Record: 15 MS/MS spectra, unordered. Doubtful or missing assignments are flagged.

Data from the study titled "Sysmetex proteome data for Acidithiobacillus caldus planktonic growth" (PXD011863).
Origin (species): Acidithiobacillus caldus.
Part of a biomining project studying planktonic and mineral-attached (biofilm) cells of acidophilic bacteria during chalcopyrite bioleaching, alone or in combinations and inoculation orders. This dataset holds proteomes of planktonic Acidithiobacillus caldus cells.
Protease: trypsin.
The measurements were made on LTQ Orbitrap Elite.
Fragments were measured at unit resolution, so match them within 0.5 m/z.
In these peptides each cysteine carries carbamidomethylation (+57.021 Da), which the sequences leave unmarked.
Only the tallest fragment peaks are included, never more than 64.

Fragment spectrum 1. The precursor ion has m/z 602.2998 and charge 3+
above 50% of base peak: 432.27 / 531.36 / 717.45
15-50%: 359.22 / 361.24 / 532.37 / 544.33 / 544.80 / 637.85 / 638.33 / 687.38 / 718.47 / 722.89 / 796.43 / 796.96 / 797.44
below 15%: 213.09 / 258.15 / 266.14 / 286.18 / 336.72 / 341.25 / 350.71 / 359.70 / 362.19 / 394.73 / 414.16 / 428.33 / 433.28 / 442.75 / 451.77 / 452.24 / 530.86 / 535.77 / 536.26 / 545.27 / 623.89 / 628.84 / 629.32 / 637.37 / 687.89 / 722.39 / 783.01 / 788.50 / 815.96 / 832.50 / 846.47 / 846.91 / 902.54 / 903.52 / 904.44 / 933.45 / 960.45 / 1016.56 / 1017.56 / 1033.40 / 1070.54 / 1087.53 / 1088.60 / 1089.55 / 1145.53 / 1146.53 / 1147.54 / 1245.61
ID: unidentified

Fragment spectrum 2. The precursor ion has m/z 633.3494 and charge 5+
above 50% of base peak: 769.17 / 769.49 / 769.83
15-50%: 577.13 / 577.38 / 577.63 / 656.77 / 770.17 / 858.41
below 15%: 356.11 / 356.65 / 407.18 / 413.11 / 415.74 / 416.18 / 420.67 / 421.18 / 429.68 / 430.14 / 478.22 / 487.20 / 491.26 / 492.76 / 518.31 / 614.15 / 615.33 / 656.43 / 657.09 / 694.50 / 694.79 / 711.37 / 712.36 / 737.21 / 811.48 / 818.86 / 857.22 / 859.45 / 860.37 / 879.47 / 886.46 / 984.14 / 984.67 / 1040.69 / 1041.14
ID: AHSTAQDFPQLPIQALALTAEALRPHLPR [0.75]
What each peak is: 769.49 [y21^3+], 656.77 [y18^3+], 858.41 [b8], 711.37 [b7], 694.50 [y19^3+ or b7-NH3], 429.68 [b8^2+], 737.21 [y20^3+], 859.45 [b8 iso1], 712.36 [b7 iso1], 356.11 [b7^2+], 1040.69 [y19^2+]

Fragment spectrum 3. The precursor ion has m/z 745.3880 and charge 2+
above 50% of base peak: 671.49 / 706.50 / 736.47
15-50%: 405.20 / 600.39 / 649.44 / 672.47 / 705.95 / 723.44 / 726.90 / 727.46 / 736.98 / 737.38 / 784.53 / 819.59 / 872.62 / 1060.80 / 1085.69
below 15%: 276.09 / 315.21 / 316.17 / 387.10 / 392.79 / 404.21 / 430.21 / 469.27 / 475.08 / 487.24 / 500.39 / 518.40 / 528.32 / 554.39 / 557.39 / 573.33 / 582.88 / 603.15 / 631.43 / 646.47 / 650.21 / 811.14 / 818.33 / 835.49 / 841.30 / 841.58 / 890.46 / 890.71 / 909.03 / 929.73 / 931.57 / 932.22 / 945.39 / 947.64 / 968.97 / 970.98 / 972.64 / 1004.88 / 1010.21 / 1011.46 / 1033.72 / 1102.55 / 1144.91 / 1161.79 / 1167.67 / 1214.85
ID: not identified

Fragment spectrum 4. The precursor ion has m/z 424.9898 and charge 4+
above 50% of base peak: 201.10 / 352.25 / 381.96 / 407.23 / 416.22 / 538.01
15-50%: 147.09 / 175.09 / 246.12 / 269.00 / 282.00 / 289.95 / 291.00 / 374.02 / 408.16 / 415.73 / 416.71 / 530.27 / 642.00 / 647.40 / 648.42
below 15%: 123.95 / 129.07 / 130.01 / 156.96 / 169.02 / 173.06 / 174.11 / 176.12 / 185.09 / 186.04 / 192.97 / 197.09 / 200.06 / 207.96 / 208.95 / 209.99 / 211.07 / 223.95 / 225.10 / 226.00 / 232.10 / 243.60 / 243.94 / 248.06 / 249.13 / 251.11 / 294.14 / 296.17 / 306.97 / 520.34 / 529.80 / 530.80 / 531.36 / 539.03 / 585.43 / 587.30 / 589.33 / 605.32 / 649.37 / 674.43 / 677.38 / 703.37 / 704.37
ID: no peptide assigned

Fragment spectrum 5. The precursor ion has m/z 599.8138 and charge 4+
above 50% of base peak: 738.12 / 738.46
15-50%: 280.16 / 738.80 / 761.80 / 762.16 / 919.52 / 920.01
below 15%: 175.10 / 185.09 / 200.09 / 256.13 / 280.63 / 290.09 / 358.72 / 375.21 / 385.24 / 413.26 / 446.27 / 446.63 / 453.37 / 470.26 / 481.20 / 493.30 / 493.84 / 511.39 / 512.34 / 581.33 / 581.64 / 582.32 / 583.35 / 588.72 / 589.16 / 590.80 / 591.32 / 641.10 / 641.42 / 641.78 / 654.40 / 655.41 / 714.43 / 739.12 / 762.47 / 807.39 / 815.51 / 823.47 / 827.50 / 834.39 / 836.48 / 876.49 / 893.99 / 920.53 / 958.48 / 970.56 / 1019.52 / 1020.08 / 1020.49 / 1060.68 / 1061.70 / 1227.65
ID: LAAGYEAIRDVHDLPTDLRDR [0.99]
Chemical formula: C103H166N32O34
Precursor mass error: +0.7 ppm
Intensity explained: 38%
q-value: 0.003
From protein: Inorganic pyrophosphatase (ppa, A0A1E7YYR4)
What each peak is: 738.46 [y19^3+], 280.16 [y4^2+], 919.52 [b17^2+], 761.80 [y20^3+], 714.43 [y18^3+], 493.30 [y8^2+], 446.27 [y3], 185.09 [b2], 641.10 [y16^3+]

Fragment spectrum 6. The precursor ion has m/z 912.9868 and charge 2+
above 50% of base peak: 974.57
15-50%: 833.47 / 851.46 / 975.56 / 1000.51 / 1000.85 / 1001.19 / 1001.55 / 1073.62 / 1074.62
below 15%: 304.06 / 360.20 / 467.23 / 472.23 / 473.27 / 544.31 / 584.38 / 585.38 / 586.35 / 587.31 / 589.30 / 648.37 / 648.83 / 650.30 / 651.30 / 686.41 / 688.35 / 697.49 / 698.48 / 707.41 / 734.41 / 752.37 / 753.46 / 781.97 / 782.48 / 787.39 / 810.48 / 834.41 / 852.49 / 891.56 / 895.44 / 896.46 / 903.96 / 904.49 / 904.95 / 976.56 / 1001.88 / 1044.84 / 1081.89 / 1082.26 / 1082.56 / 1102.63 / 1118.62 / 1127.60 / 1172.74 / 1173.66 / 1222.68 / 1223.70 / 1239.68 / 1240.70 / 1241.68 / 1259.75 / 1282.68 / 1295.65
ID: VYVGM[Oxidation]SVVPGLYALNAR [0.99]
Chemical formula: C83H133N21O23S
Precursor mass error: -0.7 ppm
Intensity explained: 55%
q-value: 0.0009
From protein: TetH (tetH, A4ZV25)
What each peak is: 974.57 [y9], 975.56 [y9 iso1], 851.46 [b8], 1073.62 [y10], 833.47 [b8-H2O], 1074.62 [y10 iso1], 752.37 [b7], 852.49 [b8 iso1], 734.41 [b7-H2O], 834.41 [b8-H2O iso1], 1259.75 [y12], 903.96 [precursor-H2O^2+], 707.41 [y6], 753.46 [b7 iso1], 1172.74 [y11], 1118.62 [b11], 1173.66 [y11 iso1], 544.31 [y5], 781.97 [y15^2+], 473.27 [y4], 360.20 [y3]

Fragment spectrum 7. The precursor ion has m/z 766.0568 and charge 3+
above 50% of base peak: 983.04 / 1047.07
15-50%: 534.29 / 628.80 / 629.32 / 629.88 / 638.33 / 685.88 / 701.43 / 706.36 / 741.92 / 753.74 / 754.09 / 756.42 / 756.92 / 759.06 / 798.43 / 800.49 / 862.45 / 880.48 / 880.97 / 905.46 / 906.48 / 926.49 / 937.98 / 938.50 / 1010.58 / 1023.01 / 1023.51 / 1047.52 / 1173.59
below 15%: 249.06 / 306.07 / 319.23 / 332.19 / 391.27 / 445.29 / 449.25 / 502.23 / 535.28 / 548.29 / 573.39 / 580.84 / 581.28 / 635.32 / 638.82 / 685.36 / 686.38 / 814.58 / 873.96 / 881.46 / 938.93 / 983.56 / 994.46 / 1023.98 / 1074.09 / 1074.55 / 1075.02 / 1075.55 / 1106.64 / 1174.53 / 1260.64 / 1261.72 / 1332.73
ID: AAFYREDDTTGLAALQQLQGK [0.90]
Chemical formula: C100H158N28O34
Precursor mass error: -0.4 ppm
Intensity explained: 32%
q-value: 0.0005
From protein: Bifunctional purine biosynthesis protein PurH (purH, A0A1E7YPZ7)
What each peak is: 1047.07 [b19^2+], 983.04 [b18^2+], 741.92 [b14^2+], 938.50 [y9-H2O], 706.36 [b13^2+], 862.45 [b16^2+], 926.49 [b17^2+], 798.43 [b15^2+], 701.43 [y6], 573.39 [y5], 814.58 [y7], 581.28 [a5], 445.29 [y4], 332.19 [y3]

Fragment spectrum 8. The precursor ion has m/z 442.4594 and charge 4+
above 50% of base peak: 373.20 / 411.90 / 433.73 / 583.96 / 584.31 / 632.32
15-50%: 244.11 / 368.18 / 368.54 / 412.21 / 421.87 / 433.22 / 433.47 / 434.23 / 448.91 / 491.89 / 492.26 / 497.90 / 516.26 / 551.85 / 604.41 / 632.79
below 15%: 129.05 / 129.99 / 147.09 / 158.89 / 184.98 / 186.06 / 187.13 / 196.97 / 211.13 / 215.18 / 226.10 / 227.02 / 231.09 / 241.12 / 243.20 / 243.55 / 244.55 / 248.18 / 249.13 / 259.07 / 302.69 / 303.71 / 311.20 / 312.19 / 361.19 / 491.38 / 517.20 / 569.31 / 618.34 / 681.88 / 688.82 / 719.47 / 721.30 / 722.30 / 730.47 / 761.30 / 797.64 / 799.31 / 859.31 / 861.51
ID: QFEEMGGHIDHIPEK [0.99]
Chemical formula: C77H115N21O25S
Precursor mass error: -0.5 ppm
Intensity explained: 31%
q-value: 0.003
From protein: Uncharacterized protein (BAE27_10475, A0A1E7YLG6)
What each peak is: 373.20 [y3], 632.32 [b11-H2O^2+], 411.90 [y11^3+], 551.85 [y10^2+], 516.26 [b4-H2O], 368.54 [y10^3+], 497.90 [y13^3+ or b13^3+], 259.07 [b2-NH3 or y2-NH3], 688.82 [b12-H2O^2+], 681.88 [y12^2+], 312.19 [y5^2+], 243.55 [y4^2+], 721.30 [y6-NH3], 187.13 [y3^2+], 129.05 [y1-H2O], 147.09 [y1]

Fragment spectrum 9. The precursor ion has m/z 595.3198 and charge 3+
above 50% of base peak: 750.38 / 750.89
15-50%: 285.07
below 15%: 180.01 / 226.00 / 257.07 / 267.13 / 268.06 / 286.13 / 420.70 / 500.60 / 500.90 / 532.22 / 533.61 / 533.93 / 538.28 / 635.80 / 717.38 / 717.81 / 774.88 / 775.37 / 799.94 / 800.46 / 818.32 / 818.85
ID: NAVPFDSRPPAVTSGIR [0.90]
Chemical formula: C78H126N24O24
Precursor mass error: -0.1 ppm
Intensity explained: 57%
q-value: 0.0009
What each peak is: 750.38 [y14^2+], 285.07 [b3], 799.94 [y15^2+], 500.60 [y14^3+], 533.93 [y15^3+], 800.46 [y8], 268.06 [b3-NH3]

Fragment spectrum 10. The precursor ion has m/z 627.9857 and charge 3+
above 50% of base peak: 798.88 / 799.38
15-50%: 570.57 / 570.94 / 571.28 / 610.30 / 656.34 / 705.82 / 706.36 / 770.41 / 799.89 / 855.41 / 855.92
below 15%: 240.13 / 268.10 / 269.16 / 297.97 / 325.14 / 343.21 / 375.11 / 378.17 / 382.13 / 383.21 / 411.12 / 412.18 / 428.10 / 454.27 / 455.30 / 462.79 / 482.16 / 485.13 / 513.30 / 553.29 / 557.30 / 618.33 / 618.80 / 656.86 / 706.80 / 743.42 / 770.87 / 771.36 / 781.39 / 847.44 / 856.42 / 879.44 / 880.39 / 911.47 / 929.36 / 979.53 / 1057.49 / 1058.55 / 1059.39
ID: ATIGEVGNDEHASRQLGK [0.90]
Chemical formula: C77H128N26O29
Precursor mass error: +0.6 ppm
Intensity explained: 50%
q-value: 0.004
From protein: Large ribosomal subunit protein uL2 (rplB, A0A1E7YR22)
What each peak is: 798.88 [y15^2+], 570.57 [y10^2+ or y16^3+], 705.82 [y13^2+], 656.34 [y12^2+], 855.41 [y16^2+], 571.28 [b6], 770.41 [y14^2+], 610.30 [b7-H2O], 618.80 [y11-H2O^2+], 553.29 [b6-H2O or b11-H2O^2+], 268.10 [b3-H2O], 879.44 [y8-NH3], 454.27 [b5-H2O], 343.21 [b4], 513.30 [y9^2+], 880.39 [y8-NH3 iso1]

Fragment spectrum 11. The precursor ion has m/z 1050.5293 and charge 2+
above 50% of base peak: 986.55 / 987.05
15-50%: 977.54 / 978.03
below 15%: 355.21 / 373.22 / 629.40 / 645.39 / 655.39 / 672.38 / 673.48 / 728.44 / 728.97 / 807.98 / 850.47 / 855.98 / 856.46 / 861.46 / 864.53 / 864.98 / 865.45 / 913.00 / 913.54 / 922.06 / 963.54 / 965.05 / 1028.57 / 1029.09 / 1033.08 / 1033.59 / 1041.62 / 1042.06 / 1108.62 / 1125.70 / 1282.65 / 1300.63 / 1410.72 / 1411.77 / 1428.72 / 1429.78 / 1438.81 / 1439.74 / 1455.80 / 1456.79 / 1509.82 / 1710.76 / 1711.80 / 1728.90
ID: TMIAVRPRAENSEASNPEK [0.90]
Chemical formula: C86H146N28O31S
Precursor mass error: +0.5 ppm
Intensity explained: 23%
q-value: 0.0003
From protein: Fimbrial protein (BAE30_09295, A0A1E7YUJ3)
What each peak is: 977.54 [b18^2+], 1041.62 [precursor-H2O^2+], 864.53 [b16^2+], 1428.72 [y13], 645.39 [y6], 728.44 [b13^2+], 672.38 [b6], 1455.80 [b13], 1438.81 [b13-NH3], 1439.74 [b13-NH3 iso1], 1710.76 [b16-NH3], 1711.80 [b16-NH3 iso1], 913.00 [b17^2+], 1456.79 [b13 iso1], 373.22 [y3], 1410.72 [y13-H2O], 861.46 [y8], 1429.78 [y13 iso1], 1125.70 [b10], 655.39 [b6-NH3], 673.48 [b6 iso1]

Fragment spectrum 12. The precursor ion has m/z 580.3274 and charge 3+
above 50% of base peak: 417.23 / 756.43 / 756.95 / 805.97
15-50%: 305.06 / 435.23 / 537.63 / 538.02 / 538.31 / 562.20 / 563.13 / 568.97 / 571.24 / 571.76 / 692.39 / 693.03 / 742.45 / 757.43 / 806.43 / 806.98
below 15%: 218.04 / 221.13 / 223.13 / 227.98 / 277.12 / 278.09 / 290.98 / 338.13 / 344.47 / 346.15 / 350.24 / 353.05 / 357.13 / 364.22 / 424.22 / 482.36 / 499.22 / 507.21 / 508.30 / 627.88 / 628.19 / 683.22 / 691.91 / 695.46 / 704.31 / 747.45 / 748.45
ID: KVQEAQANNSRRPIK [0.95]
Chemical formula: C72H127N27O23
Precursor mass error: +0.3 ppm
Intensity explained: 33%
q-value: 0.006
From protein: Small ribosomal subunit protein uS19 (rpsS, A0A1E7YTS2)
What each peak is: 756.43 [y6 or y13^2+], 805.97 [y14^2+], 538.02 [y14^3+], 538.31 [b5-H2O], 435.23 [b8^2+], 747.45 [y13-H2O^2+], 290.98 [y7^3+], 338.13 [b3-H2O], 627.88 [y11^2+], 691.91 [b12^2+], 357.13 [y3]

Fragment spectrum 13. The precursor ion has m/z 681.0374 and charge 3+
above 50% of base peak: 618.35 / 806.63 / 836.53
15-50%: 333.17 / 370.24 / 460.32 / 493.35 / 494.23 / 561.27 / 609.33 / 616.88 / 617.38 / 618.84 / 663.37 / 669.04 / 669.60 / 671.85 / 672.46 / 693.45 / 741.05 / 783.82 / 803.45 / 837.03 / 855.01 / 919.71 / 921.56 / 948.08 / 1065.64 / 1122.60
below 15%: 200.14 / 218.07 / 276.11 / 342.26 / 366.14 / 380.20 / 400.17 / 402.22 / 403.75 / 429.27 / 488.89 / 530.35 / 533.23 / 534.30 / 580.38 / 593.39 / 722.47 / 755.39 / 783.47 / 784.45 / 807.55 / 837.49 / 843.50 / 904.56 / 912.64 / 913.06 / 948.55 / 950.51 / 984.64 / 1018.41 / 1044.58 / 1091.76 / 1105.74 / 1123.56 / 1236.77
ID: AQGIPILLLGDFQNDLDAK [0.99]
Chemical formula: C92H149N23O29
Precursor mass error: +0.6 ppm
Intensity explained: 55%
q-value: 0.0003
From protein: Glycoside-hydrolase family GH114 TIM-barrel domain-containing protein (BAE27_14920, A0A1E7YS07)
What each peak is: 806.63 [b8], 618.35 [y11^2+], 836.53 [y15^2+], 1122.60 [y10], 948.08 [b18^2+], 919.71 [b9], 460.32 [b9^2+], 921.56 [y17^2+], 855.01 [b16^2+], 333.17 [y3], 693.45 [b7], 803.45 [y7], 561.27 [y5], 370.24 [b4], 1065.64 [y9], 741.05 [b14^2+], 807.55 [b8 iso1], 580.38 [b6], 912.64 [b17^2+ or y17-H2O^2+], 218.07 [y2], 488.89 [b10^2+], 950.51 [y8], 533.23 [y9^2+], 429.27 [y4-NH3], 1091.76 [b11], 402.22 [y7^2+], 1123.56 [y10 iso1], 722.47 [y13-H2O^2+], 342.26 [a4]

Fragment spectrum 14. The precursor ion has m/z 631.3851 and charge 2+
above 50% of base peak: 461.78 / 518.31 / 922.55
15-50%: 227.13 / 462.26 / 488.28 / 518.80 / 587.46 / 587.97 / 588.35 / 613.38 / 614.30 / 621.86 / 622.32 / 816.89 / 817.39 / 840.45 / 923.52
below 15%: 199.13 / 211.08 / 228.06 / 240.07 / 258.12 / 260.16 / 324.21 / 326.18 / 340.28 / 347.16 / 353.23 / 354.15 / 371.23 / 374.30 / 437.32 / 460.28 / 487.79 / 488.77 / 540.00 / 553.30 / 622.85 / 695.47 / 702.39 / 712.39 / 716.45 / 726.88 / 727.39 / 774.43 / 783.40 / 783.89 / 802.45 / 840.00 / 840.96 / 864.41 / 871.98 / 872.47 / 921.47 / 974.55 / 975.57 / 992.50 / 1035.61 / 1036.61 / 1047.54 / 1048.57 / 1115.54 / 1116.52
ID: LLLPIDHLATR [0.99]
Chemical formula: C58H100N16O15
Precursor mass error: +0.2 ppm
Intensity explained: 43%
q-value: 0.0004
From protein: Uncharacterized protein (BAE27_01580, A0A1E7YQL0)
What each peak is: 461.78 [y8^2+], 922.55 [y8], 518.31 [y9^2+], 923.52 [y8 iso1], 622.32 [precursor-H2O^2+], 227.13 [b2], 712.39 [y6], 1035.61 [y9], 802.45 [b7], 774.43 [a7], 695.47 [y6-NH3], 460.28 [y4], 199.13 [a2], 437.32 [b4], 340.28 [b3], 347.16 [y3], 1036.61 [y9 iso1], 258.12 [y2-H2O]

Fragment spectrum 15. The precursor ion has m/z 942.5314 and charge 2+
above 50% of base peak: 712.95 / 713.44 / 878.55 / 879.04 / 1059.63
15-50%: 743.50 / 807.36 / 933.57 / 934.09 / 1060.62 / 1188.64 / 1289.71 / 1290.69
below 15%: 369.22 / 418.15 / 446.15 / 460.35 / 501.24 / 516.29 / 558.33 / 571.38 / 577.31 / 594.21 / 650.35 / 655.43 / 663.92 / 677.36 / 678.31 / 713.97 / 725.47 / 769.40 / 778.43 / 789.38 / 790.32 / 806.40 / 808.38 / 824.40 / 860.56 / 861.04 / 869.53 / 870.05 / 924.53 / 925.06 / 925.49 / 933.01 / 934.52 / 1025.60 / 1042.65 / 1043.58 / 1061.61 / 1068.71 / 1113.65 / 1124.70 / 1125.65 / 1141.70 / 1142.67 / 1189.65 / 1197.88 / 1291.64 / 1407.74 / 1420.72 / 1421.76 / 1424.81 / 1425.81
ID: SGTRREELLVPADILSK [0.99]
Chemical formula: C81H142N24O27
Precursor mass error: +0.3 ppm
Intensity explained: 29%
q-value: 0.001
From protein: Transcription termination factor Rho (rho, A0A1E7YK92)
What each peak is: 712.95 [b13^2+], 933.57 [precursor-H2O^2+], 743.50 [y7], 1141.70 [b10], 1124.70 [b10-NH3], 1424.81 [b13], 824.40 [y8-H2O], 869.53 [b16^2+], 1425.81 [b13 iso1], 1125.65 [b10-NH3 iso1], 460.35 [y4], 1142.67 [b10 iso1], 1407.74 [b13-NH3], 1025.60 [b9-NH3], 1068.71 [y10], 725.47 [y7-H2O], 1042.65 [b9], 663.92 [y12^2+], 1113.65 [a10], 1197.88 [y11]